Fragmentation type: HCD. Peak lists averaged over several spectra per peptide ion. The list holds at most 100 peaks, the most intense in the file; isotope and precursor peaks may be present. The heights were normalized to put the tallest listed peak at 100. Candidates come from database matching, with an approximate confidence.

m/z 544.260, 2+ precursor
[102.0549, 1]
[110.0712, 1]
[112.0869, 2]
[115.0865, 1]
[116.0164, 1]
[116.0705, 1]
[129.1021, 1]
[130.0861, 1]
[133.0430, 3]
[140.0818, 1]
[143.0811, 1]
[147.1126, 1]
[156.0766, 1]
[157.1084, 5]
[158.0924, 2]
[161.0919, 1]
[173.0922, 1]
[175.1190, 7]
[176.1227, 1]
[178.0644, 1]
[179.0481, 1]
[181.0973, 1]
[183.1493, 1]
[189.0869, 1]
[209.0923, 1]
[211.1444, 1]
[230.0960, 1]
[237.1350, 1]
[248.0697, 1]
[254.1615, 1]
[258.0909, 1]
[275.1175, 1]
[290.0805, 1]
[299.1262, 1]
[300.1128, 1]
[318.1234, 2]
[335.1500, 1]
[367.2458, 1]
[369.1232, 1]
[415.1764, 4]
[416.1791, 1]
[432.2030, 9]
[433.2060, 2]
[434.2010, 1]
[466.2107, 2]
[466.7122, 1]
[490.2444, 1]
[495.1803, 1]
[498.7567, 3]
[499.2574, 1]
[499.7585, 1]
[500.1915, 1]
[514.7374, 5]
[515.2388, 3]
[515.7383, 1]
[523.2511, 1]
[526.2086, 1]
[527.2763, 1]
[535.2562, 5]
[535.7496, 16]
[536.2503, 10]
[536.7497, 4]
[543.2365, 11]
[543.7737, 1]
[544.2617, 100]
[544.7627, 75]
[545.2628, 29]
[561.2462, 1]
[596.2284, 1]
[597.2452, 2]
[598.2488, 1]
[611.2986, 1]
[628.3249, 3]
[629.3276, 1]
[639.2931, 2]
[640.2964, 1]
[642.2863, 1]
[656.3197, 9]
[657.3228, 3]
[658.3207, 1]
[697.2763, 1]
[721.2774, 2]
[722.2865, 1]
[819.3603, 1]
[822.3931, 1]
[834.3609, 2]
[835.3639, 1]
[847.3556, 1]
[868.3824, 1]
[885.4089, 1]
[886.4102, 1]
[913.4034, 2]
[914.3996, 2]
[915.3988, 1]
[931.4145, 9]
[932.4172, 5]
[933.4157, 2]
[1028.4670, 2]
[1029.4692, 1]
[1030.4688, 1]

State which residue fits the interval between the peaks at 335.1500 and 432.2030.
The gap comes to 97.0530. The residue that fits is proline (P), residue mass 97.0528.

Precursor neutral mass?
Applying (m/z − 1.00728) × 2 yields 1086.505 Da.

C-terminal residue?
That is arginine (R).

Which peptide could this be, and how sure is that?
RPIC[Carbamidomethyl]EPC[Carbamidomethyl]R
Probability: 0.99

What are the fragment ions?
- y1 +R, 175.12
- y2 +C[Carbamidomethyl], 335.15
- y3 +P, 432.20
- y4 +E, 561.25
- y5 +C[Carbamidomethyl], 721.28
- y6 +I, 834.36
- y7 +P, 931.41
- y7(2+), 466.21
- b2 +RP, 254.16
- b3 +I, 367.25
- b4 +C[Carbamidomethyl], 527.28
- b5 +E, 656.32
- b7 +PC[Carbamidomethyl], 913.40
- y1-H2O, 157.11
- y1-NH3, 158.09
- y2-NH3, 318.12
- y3-NH3, 415.18
- y4-H2O, 543.24
- b2-NH3, 237.14
- b5-NH3, 639.29
- a5, 628.32
- a7, 885.41
- parent-H2O(2+), 535.26
- parent-NH3(2+), 535.75
- parent(2+), 544.26
- int. PI-CO, 183.15
- int. PI, 211.14
- int. PC[Carbamidomethyl]-CO, 230.10
- int. PC[Carbamidomethyl], 258.09
- int. C[Carbamidomethyl]E, 290.08
- imm E, 102.05
- imm R-NH3, 112.09
- imm C(cam), 133.04
- y1 iso1, 176.12
- y3-NH3 iso1, 416.18
- y3 iso1, 433.21
- y7(2+) iso1, 466.71
- parent-NH3(2+) iso1, 536.25
- parent-NH3(2+) iso2, 536.75
- parent(2+) iso1, 544.76
- parent(2+) iso2, 545.26
- a5 iso1, 629.33
- b5-NH3 iso1, 640.30
- b5 iso1, 657.32
- b5 iso2, 658.32
- y5 iso1, 722.29
- y6 iso1, 835.36
- a7 iso1, 886.41
- b7 iso1, 914.40
- b7 iso2, 915.40
- y7 iso1, 932.42
- y7 iso2, 933.42

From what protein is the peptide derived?
Keratin-associated protein 2-1 (KRTAP2-1, Q9BYU5), residues 52 to 59; the same sequence is also encoded elsewhere (other genes: 3).

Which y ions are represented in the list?
y1, y2, y3, y4, y5, y6 and y7.